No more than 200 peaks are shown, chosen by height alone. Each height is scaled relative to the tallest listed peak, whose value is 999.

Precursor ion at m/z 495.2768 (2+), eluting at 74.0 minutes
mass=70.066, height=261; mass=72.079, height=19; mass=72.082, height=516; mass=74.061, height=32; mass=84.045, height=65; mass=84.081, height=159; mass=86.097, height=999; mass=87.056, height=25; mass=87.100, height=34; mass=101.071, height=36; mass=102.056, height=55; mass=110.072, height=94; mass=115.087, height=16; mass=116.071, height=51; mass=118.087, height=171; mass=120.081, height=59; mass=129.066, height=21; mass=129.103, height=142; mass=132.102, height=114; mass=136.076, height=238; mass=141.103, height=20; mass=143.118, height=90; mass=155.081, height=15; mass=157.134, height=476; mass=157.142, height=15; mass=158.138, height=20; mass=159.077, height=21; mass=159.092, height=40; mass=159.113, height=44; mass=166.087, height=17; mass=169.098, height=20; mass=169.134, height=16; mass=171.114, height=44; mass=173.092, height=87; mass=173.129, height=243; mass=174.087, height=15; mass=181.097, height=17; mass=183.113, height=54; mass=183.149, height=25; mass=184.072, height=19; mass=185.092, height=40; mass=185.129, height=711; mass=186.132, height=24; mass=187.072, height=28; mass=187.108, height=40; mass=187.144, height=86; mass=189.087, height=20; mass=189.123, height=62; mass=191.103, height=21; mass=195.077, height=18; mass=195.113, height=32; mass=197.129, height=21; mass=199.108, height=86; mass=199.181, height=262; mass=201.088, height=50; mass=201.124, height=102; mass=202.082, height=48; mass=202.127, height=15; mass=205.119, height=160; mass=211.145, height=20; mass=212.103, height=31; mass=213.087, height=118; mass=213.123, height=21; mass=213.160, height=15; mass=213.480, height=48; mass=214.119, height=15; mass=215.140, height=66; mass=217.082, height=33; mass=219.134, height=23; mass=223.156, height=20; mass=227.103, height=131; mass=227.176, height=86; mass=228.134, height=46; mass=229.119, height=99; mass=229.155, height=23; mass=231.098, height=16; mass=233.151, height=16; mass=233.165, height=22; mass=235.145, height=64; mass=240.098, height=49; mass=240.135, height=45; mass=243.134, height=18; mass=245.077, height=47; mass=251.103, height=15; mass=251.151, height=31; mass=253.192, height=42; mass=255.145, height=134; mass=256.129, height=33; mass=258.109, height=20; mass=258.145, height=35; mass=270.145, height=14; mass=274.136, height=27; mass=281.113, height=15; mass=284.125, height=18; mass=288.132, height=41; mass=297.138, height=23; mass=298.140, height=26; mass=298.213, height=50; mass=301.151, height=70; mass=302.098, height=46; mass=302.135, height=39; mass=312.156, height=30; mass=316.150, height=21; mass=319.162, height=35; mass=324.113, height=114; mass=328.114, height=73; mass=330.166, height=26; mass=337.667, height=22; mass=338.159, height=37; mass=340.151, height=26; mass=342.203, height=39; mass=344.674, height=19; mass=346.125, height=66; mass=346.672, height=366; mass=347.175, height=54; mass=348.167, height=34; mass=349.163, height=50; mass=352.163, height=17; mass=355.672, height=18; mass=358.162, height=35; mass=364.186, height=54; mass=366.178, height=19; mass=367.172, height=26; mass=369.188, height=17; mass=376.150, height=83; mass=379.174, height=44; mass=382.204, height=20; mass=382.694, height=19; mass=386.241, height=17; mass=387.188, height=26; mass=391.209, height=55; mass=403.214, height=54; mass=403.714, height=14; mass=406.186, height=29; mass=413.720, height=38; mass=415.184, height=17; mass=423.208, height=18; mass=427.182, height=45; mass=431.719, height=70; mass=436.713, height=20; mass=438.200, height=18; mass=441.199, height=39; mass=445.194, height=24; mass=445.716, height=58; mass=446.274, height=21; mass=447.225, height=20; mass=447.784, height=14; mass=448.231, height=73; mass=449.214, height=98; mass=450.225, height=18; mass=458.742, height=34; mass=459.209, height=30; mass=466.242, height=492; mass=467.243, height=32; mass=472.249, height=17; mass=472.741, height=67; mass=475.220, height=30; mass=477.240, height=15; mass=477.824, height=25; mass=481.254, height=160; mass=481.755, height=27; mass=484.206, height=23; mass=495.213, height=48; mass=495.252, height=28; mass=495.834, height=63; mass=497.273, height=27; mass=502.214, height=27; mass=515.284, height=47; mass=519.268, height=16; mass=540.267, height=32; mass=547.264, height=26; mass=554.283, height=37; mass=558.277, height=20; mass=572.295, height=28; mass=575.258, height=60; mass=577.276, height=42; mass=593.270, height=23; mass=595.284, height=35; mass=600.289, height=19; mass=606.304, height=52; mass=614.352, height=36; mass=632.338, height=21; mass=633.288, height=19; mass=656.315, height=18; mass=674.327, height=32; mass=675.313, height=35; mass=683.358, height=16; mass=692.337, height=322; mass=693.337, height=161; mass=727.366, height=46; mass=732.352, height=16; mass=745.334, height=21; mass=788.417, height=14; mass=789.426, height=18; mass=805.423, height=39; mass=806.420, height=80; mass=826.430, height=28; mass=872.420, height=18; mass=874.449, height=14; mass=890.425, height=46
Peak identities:
  118.087 y1
  255.145 y2
  369.188 y3
  466.242 y4
  595.284 y5
  692.337 y6
  346.672 y6 2+
  805.423 y7
  403.214 y7 2+
  185.129 b2
  298.213 b3
  352.163 y3-NH3
  448.231 y4-H2O
  449.214 y4-NH3
  577.276 y5-H2O
  674.327 y6-H2O
  675.313 y6-NH3
  337.667 y6-H2O 2+
  338.159 y6-NH3 2+
  157.134 a2
  183.149 internal-LP-CO
  199.108 internal-PE-CO
  199.181 internal-LL-CO
  211.145 internal-LP
  212.103 internal-PN
  227.103 internal-PE
  227.176 internal-LL
  349.163 internal-PNH
  438.200 internal-PEPN
  575.258 internal-PEPNH
  70.066 imm. P
  72.082 imm. V
  84.045 imm. E-H2O
  86.097 imm. L/I
  87.056 imm. N
  102.056 imm. E
  110.072 imm. H
  87.100 imm. L/I M+1
  158.138 a2 M+1
  186.132 b2 M+1
  347.175 y6 2+ M+1
  403.714 y7 2+ M+1
  467.243 y4 M+1
  693.337 y6 M+1
Sequences that fit:
1) ALLPEPNHV [0.99]
PTMs: none; Molecular formula: C45H72N12O13; Monoisotopic mass: 988.5342 Da; Precursor mass error: +4.9 ppm; Matched intensity: 50%; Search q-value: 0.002; Measured neutral mass: 988.539 Da; Residues the ladder does not order: A1-L2

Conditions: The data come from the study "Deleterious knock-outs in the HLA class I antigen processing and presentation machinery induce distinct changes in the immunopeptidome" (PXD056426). The sample was obtained from Homo sapiens. No protease digestion was performed before the peptides were measured. Spectra were acquired by HCD fragmentation; the instrument was Q Exactive HF.